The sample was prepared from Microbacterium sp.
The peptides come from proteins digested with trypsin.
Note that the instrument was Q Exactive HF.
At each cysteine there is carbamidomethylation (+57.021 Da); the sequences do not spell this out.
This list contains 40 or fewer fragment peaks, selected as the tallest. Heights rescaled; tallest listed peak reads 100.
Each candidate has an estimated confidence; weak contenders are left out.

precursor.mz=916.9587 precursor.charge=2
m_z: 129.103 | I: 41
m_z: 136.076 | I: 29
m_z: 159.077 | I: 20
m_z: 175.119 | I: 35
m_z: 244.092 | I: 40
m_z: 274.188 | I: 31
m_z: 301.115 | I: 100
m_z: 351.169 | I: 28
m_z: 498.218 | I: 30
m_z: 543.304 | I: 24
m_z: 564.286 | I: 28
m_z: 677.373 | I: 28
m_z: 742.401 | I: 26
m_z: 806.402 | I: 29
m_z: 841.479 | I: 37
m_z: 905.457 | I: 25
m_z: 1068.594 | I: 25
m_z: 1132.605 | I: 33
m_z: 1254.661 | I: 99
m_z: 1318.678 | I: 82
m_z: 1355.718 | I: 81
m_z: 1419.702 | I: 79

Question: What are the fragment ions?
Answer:
y1 +R 175.119
y4 +LEM(ox) 564.286
y5 +L 677.373
y6 +E 806.402
y9 +NLV 1132.605
y11 +GE 1318.678
y12 +T 1419.702
b2 +QD 244.092
b3 +G 301.115
y7-CH4SO 841.479
y12-CH4SO 1355.718
b5-NH3 498.218
int(TG) 159.077

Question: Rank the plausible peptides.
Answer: QDGLTGENLVELLEM(ox)R, firm, 99%

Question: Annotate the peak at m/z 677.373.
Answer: The peak at m/z 677.373 is the ion y5, which here means the last 5 residues (LLEMR), charge 1+.

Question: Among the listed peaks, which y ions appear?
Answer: y1, y4, y5, y6, y9, y11 and y12.

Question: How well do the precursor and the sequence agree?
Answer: Error in ppm: +2.3 (calculated m/z 916.9566).

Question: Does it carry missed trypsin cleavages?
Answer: None present.